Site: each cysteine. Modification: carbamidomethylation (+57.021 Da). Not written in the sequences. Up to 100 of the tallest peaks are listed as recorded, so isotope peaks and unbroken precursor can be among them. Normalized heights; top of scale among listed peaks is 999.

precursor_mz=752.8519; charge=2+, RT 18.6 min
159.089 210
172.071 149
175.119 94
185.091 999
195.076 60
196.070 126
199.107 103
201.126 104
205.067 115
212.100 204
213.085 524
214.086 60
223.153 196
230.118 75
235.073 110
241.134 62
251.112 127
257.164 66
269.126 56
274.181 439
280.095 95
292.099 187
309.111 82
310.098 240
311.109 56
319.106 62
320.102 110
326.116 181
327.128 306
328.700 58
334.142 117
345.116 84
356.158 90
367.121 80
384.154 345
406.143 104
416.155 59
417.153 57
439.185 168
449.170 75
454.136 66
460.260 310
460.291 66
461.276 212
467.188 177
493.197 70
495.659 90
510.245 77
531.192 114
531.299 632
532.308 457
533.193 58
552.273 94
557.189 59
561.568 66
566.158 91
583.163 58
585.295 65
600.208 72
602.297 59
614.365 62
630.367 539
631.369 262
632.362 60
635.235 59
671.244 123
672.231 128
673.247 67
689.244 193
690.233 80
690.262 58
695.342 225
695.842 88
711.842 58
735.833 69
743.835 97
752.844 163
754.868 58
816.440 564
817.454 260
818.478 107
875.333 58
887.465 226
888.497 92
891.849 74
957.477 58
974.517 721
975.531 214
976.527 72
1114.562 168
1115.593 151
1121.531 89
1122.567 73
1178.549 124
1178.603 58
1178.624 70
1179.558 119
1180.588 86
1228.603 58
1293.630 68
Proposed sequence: DPNGM(+15.99)SAWVAWVR
Probability correct: 99%
Theoretical neutral mass: 1503.6929 Da
Intensity explained: 58%
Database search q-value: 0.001
Residues whose order the peaks leave open: S6-A7
Ions assigned:
* 159.09 = immonium W
* 172.07 = int. NG
* 175.12 = y1
* 185.09 = a2
* 195.08 = b2-18
* 212.10 = int. PN
* 213.09 = b2
* 214.09 = b2 13C
* 235.07 = int. M(+15.99)S
* 257.16 = y2-17
* 274.18 = y2
* 310.10 = b3-17
* 319.11 = int. NGM(+15.99)
* 327.13 = b3
* 367.12 = b4-17
* 384.15 = b4
* 416.16 = int. PNGM(+15.99)
* 460.26 = y3
* 467.19 = b5-64
* 531.19 = b5
* 531.30 = y4
* 552.27 = y9-18(2+)
* 600.21 = b6-18
* 630.37 = y5
* 631.37 = y5 13C
* 671.24 = b7-18
* 672.23 = b7-17
* 689.24 = b7
* 695.34 = y12(2+)
* 695.84 = y12(2+) 13C
* 743.84 = precursor-18(2+)
* 816.44 = y6
* 875.33 = b8
* 957.48 = y8-17
* 974.52 = y8
* 1121.53 = y9
* 1178.55 = y10
* 1179.56 = y10 13C

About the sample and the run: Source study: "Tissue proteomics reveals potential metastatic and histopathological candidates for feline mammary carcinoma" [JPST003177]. Digested with trypsin.